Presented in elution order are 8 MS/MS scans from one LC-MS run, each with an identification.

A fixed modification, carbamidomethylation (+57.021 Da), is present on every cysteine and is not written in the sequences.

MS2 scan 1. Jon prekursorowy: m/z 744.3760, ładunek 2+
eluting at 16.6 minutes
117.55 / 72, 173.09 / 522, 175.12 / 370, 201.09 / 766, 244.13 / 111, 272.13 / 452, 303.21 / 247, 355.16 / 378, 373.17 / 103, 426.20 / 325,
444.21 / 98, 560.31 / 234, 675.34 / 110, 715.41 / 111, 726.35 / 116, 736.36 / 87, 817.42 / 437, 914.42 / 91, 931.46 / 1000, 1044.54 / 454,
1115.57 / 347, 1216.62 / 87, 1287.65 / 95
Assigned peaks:
173.09: a2
175.12: y1
201.09: b2
244.13: a3
272.13: b3
303.21: y2
355.16: b4-H2O
373.17: b4
426.20: b5-H2O
444.21: b5
560.31: y4
675.34: y5
817.42: y7
914.42: y8-NH3
931.46: y8
1044.54: y9
1115.57: y10
1216.62: y11
1287.65: y12
Peptide: AEATALNAADQEKR
Posterior probability: 99%
Calculated mass: 1486.7376 Da
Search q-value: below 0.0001
Protein: Efflux transporter, RND family, MFP subunit (Pden_2941, A1B681)
Order not fixed by the main ion series: A1-E2, Q11-E12

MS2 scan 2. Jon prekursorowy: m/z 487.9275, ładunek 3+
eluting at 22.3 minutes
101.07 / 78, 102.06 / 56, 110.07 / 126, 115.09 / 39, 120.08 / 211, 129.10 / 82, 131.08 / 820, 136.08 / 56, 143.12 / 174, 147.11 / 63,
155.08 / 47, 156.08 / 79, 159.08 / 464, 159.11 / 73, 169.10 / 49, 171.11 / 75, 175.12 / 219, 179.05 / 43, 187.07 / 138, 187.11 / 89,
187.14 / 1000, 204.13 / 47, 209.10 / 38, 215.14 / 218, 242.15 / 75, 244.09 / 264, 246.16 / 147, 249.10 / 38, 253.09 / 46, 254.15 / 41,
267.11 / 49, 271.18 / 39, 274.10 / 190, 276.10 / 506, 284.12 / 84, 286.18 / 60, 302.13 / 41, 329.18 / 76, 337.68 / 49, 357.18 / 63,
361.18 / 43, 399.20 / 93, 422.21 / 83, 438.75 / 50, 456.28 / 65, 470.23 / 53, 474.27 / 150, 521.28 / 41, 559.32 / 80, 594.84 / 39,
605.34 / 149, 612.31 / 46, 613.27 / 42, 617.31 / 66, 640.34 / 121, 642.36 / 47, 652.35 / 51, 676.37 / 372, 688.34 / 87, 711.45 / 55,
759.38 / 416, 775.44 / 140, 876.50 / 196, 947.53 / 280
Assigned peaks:
131.08: a2
159.08: b2
175.12: y1
242.15: AGI internal
244.09: DAG internal
274.10: b3
286.18: IAT internal
357.18: DAGI internal
438.75: y8++
474.27: y9++
559.32: y11++
594.84: y12++
605.34: y5
652.35: y13++
676.37: y6
775.44: y7
876.50: y8
947.53: y9
Peptide: SADAGIATVASTNKR
Posterior probability: 99%
Calculated mass: 1460.7583 Da
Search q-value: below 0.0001
Protein: Serine-type D-Ala-D-Ala carboxypeptidase (Pden_1757, A1B2W0)
Order not fixed by the main ion series: S1-A2, G5-I6, S11-K14

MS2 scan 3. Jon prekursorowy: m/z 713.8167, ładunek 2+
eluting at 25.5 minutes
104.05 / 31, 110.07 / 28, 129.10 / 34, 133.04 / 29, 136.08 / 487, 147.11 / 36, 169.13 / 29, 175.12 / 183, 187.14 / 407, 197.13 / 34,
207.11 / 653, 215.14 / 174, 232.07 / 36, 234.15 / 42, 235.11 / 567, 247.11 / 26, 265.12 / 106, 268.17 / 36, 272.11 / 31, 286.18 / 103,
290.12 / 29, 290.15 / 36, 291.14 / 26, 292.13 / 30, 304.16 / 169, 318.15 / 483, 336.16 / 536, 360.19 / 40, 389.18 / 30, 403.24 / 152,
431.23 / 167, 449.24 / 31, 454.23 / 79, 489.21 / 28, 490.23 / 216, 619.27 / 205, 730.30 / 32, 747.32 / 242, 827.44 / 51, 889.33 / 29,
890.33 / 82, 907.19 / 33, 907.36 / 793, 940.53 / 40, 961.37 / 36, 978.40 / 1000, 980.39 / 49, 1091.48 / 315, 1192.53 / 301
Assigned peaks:
133.04: C(cam) immonium
136.08: Y immonium
175.12: y1
187.14: TL-CO internal
197.13: TL-H2O internal
207.11: a2
215.14: TL internal
232.07: AC internal
235.11: b2
247.11: YT-H2O internal
265.12: YT internal
268.17: TLA-H2O internal
286.18: TLA internal
304.16: y2
318.15: b3-H2O
336.16: b3
431.23: b4-H2O
449.24: b4
490.23: y4
619.27: y5
730.30: y6-NH3
747.32: y6
890.33: y7-NH3
907.36: y7
961.37: y8-NH3
978.40: y8
1091.48: y9
1192.53: y10
Peptide: AYTLACQEGEER
Posterior probability: 99%
Calculated mass: 1425.6194 Da
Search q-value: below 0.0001
Protein: Cell division protein ZapA (Pden_1881, A1B382)
Order not fixed by the main ion series: A1-Y2, G9-E10

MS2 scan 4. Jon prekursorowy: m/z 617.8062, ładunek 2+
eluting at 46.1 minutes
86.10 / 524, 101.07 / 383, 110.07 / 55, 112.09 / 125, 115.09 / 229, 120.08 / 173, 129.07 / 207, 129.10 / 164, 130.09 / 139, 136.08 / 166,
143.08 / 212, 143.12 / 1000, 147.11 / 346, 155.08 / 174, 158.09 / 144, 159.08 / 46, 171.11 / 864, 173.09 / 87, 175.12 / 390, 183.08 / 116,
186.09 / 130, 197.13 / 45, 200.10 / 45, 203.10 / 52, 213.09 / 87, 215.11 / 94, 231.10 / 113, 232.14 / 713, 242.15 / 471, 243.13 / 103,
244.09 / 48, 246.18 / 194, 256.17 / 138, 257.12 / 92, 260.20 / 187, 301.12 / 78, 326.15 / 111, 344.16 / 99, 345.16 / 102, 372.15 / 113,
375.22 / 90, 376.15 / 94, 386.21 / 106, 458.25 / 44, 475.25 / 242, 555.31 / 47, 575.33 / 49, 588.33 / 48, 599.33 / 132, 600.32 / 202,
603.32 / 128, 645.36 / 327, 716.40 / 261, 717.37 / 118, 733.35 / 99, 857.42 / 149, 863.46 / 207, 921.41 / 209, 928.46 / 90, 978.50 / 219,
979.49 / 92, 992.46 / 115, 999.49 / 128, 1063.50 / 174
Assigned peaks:
86.10: L/I immonium
101.07: a2
120.08: F immonium
129.07: b2
129.10: y1-H2O
130.09: y1-NH3
147.11: y1
246.18: y2
257.12: b3
301.12: GQD internal
344.16: a4
372.15: b4
475.25: y5
588.33: y6
645.36: y7
716.40: y8
863.46: y9
978.50: y10
Peptide: AGQDFAGLGGDVK
Posterior probability: 99%
Calculated mass: 1233.5990 Da
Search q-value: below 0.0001
Protein: Outer membrane protein assembly factor BamA (bamA, A1B971)
Order not fixed by the main ion series: A1-G2, G9-D11
Likely co-fragmented peptide: AVAAGMNPM(+15.99)DLK (2+, m/z 617.30): b2 171.11, b3 242.15, y2 260.20, y3 375.22, y6 733.35, y8 921.41, y9 992.46, y10 1063.50

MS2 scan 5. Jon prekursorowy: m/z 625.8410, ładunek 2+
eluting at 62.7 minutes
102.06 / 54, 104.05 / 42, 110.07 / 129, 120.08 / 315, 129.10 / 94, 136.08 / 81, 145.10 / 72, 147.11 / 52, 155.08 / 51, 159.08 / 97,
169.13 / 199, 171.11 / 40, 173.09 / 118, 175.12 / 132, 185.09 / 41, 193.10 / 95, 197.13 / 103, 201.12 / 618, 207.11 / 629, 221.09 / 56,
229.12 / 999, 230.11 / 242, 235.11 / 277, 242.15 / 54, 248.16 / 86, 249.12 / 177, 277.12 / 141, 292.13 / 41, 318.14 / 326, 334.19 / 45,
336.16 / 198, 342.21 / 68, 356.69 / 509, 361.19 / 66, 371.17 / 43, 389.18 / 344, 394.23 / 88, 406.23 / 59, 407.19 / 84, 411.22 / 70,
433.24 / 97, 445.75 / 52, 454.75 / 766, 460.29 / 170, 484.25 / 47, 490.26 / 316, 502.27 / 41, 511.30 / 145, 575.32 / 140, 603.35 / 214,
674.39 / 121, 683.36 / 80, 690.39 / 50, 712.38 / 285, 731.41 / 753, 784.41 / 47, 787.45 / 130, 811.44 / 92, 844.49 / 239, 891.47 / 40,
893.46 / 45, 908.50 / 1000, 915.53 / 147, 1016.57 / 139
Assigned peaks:
120.08: F immonium
129.10: y1-H2O
147.11: y1
207.11: a2
235.11: b2
242.15: ALG internal
248.16: y2
318.14: b3-H2O
336.16: b3
389.18: b4-H2O
407.19: b4
433.24: y4
490.26: y5
502.27: b5-H2O
603.35: y6
674.39: y7
731.41: y8
844.49: y9
915.53: y10
1016.57: y11
Peptide: SFTALGALGGQTK
Posterior probability: 90%
Other candidates: SFTALGAIGGQTK [10%]
Leucine and isoleucine cannot be told apart here.
Calculated mass: 1249.6667 Da
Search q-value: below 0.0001
Protein: Polysaccharide export protein (Pden_1559, A1B2B5)
Order not fixed by the main ion series: S1-F2, G10-Q11

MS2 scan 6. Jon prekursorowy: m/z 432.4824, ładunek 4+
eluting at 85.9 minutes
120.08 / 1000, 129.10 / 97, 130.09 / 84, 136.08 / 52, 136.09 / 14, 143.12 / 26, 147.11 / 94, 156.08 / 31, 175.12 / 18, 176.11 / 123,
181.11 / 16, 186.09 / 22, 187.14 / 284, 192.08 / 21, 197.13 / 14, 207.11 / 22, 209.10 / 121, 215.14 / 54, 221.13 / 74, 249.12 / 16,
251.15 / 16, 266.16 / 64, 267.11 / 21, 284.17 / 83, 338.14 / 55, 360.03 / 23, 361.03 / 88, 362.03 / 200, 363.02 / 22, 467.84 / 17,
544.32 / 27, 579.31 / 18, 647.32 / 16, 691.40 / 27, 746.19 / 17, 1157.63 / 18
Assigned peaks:
120.08: F immonium
129.10: y1-H2O
130.09: y1-NH3
147.11: y1
181.11: AH-CO internal
187.14: TI-CO internal
197.13: TI-H2O internal
209.10: AH internal
215.14: TI internal
221.13: a2
249.12: b2
251.15: LH internal
266.16: y2-H2O
267.11: HE internal
284.17: y2
338.14: AHE internal
544.32: y4
579.31: y9++
691.40: y5
1157.63: y9
Peptide: FTIAHELSHFFLHK
Posterior probability: 90%
Calculated mass: 1725.8991 Da
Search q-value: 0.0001
Protein: IrrE N-terminal-like domain-containing protein (Pden_0443, A1AZ63)
Order not fixed by the main ion series: F1-T2, I3-H5, E6-H9, F11-L12

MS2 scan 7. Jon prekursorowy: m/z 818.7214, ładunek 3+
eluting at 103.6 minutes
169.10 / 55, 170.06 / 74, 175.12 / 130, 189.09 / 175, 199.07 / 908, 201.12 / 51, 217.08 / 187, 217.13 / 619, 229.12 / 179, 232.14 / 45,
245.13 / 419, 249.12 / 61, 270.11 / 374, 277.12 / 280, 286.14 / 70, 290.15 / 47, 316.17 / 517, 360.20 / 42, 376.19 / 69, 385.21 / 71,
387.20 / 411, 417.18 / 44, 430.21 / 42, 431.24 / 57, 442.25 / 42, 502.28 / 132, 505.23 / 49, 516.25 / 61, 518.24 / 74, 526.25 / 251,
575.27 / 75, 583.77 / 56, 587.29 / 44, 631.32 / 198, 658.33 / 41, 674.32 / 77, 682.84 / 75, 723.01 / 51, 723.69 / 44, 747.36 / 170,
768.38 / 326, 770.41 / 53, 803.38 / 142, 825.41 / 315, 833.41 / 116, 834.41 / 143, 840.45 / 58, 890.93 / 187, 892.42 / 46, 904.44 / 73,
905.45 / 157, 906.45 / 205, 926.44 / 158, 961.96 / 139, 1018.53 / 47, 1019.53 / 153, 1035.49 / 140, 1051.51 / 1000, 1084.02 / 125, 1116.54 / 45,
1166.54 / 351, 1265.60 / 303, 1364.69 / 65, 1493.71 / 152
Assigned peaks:
169.10: AP internal
175.12: y1
189.09: a2
199.07: b2-H2O
201.12: VE-CO internal
217.08: b2
217.13: PF-CO internal
229.12: VE internal
232.14: y2
245.13: PF internal
270.11: b3-H2O
286.14: GVE internal
290.15: FAA internal
316.17: y6++
360.20: y3
385.21: GVEV internal
387.20: APFA internal
417.18: MGVE internal
431.24: y4
502.28: y5
518.24: PFAAM internal
526.25: y9++
583.77: y10++
631.32: y6
674.32: b7
682.84: y12++
747.36: y13++
768.38: y7
825.41: y15++
890.93: y16++
926.44: y17++
961.96: y18++
1035.49: y19++
1051.51: y9
1084.02: y20++
1166.54: y10
1265.60: y11
1493.71: y13
Peptide: DTAPFAAMGVEVVDPWHEAAQGR
Posterior probability: 99%
Calculated mass: 2453.1434 Da
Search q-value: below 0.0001
Protein: Ribonuclease VapC (vapC, A1B3S3)
Order not fixed by the main ion series: D1-T2, G9-V10, P15-W16

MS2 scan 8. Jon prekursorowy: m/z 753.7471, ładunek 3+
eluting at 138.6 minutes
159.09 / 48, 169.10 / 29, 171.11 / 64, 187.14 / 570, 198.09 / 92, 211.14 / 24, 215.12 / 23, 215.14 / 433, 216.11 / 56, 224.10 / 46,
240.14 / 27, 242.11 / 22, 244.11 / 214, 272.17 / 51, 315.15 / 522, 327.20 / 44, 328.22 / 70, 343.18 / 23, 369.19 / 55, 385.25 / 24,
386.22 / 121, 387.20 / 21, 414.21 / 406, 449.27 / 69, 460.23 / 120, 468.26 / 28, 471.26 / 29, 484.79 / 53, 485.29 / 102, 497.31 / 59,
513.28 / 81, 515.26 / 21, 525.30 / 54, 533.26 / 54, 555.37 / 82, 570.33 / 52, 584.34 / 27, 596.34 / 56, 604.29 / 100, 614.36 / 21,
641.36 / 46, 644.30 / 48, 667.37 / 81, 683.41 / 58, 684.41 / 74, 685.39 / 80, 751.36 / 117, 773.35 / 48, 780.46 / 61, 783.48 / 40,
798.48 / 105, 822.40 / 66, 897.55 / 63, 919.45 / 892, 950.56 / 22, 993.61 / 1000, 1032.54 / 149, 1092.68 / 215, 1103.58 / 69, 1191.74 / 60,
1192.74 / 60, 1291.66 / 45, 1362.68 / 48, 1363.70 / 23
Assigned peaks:
169.10: PA internal
171.11: LG internal
187.14: a2
211.14: LP internal
215.14: b2
327.20: AAAL internal
328.22: b3
387.20: PAFA internal
460.23: y8++
515.26: PAFAQ internal
525.30: b6-H2O
533.26: y4
596.34: b7-H2O
604.29: y5
614.36: b7
644.30: PAFAQE internal
667.37: b8-H2O
685.39: b8
751.36: y6
780.46: b9-H2O
798.48: b9
822.40: y7
897.55: b10
919.45: y8
950.56: b11-H2O
1032.54: y9
1103.58: y10
1291.66: y12
1362.68: y13
Peptide: TLLGSAAALVASTALPAFAQEEK
Posterior probability: 99%
Calculated mass: 2258.2158 Da
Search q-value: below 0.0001
Protein: Nucleoside-binding protein (Pden_1766, A1B2W9)
Order not fixed by the main ion series: T1-L2, G4-A7, S12-T13, Q20-K23
Likely co-fragmented peptide: GWAVVPLVEGLLPR (2+, m/z 753.45): b2 244.11, y2 272.17, b3 315.15, b4 414.21, b5 513.28, y5 555.37, y6 684.41, y7 783.48, y9 993.61, y10 1092.68

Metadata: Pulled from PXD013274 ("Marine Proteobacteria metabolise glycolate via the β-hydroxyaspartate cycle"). Derived from Paracoccus denitrificans PD1222. Recorded for this sample: strain: PD1222; material: cells; time: mid-exponential phase; extract: SDS lysate, tryptic peptides (SP3). Cleavage enzyme: trypsin. The instrument in this experiment was Q Exactive.